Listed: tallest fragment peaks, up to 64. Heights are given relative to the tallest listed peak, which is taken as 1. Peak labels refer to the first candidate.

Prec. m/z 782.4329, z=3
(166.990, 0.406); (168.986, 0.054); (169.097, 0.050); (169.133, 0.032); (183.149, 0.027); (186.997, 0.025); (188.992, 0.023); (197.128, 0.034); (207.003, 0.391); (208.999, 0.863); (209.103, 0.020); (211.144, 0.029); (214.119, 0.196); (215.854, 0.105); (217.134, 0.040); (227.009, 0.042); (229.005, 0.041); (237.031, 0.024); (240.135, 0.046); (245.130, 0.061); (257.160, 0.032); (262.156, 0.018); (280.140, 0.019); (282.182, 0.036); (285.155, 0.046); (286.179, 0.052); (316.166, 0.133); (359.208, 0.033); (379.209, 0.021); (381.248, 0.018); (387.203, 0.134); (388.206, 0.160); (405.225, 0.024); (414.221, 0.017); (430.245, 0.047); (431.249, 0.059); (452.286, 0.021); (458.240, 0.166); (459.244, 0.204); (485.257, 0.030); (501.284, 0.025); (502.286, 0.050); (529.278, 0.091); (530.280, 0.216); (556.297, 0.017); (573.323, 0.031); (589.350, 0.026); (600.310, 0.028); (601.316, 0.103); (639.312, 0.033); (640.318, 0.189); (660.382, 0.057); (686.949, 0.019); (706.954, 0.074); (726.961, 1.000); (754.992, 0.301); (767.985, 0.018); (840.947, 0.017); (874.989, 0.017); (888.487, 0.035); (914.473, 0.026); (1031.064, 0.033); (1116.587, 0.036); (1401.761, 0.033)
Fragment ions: 214.119 b3+, 257.160 a4+, 285.155 b4+, 286.179 y3+, 405.225 y4-H2O+, 414.221 y8++, 840.947 y16++, 914.473 y9+, 1031.064 y20++, 1401.761 y13+
Best candidate: AAAAPLAVAHAPVYKSYVAAHPVA - highly likely, 90%
PTMs: none
Mass error: +3.3 ppm
Bond coverage: 7 of 23
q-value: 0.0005

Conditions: The sample material stems from Hermetia illucens. Which protease was used? None; the peptides were measured undigested. The peptide ions were fragmented by HCD; the mass spectrometer was Q Exactive HF-X.